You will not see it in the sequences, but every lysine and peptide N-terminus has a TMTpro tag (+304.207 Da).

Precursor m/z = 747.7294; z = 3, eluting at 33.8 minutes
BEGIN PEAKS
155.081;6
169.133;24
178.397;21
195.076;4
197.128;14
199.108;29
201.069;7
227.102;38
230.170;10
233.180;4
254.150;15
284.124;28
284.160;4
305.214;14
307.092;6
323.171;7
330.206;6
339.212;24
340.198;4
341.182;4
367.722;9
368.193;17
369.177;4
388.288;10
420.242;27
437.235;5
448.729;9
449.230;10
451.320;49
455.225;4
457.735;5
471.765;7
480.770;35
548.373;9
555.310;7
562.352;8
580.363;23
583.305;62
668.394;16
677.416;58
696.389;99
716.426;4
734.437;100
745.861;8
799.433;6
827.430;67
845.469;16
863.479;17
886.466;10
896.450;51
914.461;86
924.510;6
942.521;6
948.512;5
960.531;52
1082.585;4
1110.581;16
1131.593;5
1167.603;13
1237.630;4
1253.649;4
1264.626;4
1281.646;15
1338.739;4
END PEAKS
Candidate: DYIMSPVGNPEGPEK (secure)
Modifications: only the fixed ones
Elemental formula: C87[13C]14H159N19[15N]4O31S
Calculated monoisotopic mass: 2240.1644 Da
Explained intensity: 88%
Taxon: Saccharomyces cerevisiae
Residues whose order the peaks leave open: P6-V7
Matched peaks: 155.081 = internal GP, 169.133 = internal PV-CO, 197.128 = internal PV, 199.108 = internal PE-CO, 227.102 = internal PE, 254.150 = internal PVG, 284.124 = internal PEG, 284.160 = internal SPV, 305.214 = whole tag, 330.206 = y3-H2O++, 339.212 = y3++, 341.182 = internal SPVG, 367.722 = y4++, 368.193 = internal PVGN, 420.242 = b1, 451.320 = y1, 471.765 = y6-H2O++, 480.770 = y6++, 555.310 = a2, 562.352 = y2-H2O, 580.363 = y2, 583.305 = b2, 668.394 = a3, 677.416 = y3, 696.389 = b3, 716.426 = y4-H2O, 734.437 = y4, 799.433 = a4, 827.430 = b4, 845.469 = y5-H2O, 863.479 = y5, 886.466 = a5, 896.450 = b5-H2O, 914.461 = b5, 942.521 = y6-H2O, 960.531 = y6, 1082.585 = a7, 1110.581 = b7, 1131.593 = y8, 1167.603 = b8, 1253.649 = a9, 1264.626 = b9-NH3, 1281.646 = b9

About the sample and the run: Sample species: Saccharomyces cerevisiae. Proteolysis: trypsin. Frag. method: HCD.